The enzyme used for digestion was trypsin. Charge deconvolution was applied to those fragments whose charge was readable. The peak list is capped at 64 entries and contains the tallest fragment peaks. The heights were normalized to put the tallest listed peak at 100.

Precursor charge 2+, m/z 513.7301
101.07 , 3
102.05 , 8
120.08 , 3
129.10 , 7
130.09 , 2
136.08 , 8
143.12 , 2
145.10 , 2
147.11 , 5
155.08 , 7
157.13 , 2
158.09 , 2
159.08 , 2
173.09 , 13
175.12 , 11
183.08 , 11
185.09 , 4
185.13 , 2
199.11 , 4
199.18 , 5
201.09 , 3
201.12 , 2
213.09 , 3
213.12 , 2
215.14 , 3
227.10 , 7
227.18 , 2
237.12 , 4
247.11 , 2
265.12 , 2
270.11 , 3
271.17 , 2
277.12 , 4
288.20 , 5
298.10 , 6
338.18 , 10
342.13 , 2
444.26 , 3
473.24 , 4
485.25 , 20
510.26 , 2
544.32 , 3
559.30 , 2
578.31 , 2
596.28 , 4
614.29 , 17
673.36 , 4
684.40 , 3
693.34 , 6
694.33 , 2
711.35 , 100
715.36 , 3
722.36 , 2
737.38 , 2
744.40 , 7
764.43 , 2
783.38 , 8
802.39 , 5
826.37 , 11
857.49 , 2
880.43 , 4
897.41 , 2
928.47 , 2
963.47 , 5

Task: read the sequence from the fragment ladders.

Precursor record: m/z 513.7301 | charge 2+ | neutral mass 1025.446 Da.

The y series goes from the C-terminus, and its starting value is water plus a proton (19.018):
y1 175.12: +156.10 = R
y2 338.18: +163.06 = Y
y3 485.25: +147.07 = F
y4 614.29: +129.04 = E
y5 711.35: +97.06 = P
y6 826.37: +115.02 = D
y7 897.41: +71.04 = A
Going from the last y ion to the whole peptide (MH+): 129.04 = E

The matching sequence is EADPEFYR, which has a calculated mass of 1025.445 Da.

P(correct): 99%
Matched peaks: 711.35 -> y5 | 485.25 -> y3 | 614.29 -> y4 | 173.09 -> a2 | 183.08 -> b2-H2O | 826.37 -> y6 | 175.12 -> y1 | 338.18 -> y2 | 136.08 -> Y immonium | 102.05 -> a1 | 227.10 -> PE internal | 693.34 -> y5-H2O | 298.10 -> b3-H2O | 277.12 -> EF internal | 199.11 -> PE-CO internal | 185.09 -> DP-CO internal | 596.28 -> y4-H2O | 201.09 -> b2 | 213.09 -> DP internal | 120.08 -> F immonium | 342.13 -> DPE internal | 158.09 -> y1-NH3 | 897.41 -> y7